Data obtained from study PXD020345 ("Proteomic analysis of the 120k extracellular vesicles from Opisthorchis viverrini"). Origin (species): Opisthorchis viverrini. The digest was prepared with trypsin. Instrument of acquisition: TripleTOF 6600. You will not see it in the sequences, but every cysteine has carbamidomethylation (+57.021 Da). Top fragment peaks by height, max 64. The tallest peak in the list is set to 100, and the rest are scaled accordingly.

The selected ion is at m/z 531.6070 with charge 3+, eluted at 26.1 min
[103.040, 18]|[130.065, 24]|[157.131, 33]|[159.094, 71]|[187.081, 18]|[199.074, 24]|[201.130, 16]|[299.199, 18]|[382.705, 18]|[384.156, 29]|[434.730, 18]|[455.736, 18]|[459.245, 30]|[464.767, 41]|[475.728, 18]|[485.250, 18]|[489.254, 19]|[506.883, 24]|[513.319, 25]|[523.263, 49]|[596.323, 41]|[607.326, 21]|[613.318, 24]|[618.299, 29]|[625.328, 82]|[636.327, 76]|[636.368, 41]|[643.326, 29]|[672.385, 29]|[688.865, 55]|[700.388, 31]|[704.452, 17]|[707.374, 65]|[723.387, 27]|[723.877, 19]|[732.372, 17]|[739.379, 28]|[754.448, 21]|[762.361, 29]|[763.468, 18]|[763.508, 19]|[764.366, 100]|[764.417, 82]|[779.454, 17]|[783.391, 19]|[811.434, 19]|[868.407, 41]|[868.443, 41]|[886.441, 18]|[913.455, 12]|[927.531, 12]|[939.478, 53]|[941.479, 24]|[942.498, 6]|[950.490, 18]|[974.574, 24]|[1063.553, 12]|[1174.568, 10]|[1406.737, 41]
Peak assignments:
mz,ion
159.094,W immonium
199.074,b2-H2O+
201.130,y2-NH3+
382.705,y8++
384.156,b4-H2O+
434.730,b8-H2O++
475.728,y9++
523.263,y5+
596.323,y11++
625.328,b6-H2O+
636.327,y6+
643.326,b6+
688.865,y13++
700.388,y8-CH4SO+
707.374,y7+
723.387,y14-H2O++
723.877,b14++
732.372,y14++
764.417,y8+
811.434,b7-H2O+
868.443,b8-H2O+
886.441,b8+
939.478,b9-H2O+
950.490,y9+
1063.553,y10+
Assignment: ESGQKLWGAIM(+15.99)SAAK
ID confidence: 99%
Chemical formula: C69H113N19O22S; Calculated mass: 1591.8028 Da; Precursor error: -2.3 ppm; Bond coverage: 10 of 14; Protein: Uncharacterized protein (T265_13308, A0A075AHD4); Residues: 144-158; Measured neutral mass: 1591.799 Da; Order not shown by the fragments: G3-Q4, M11-A14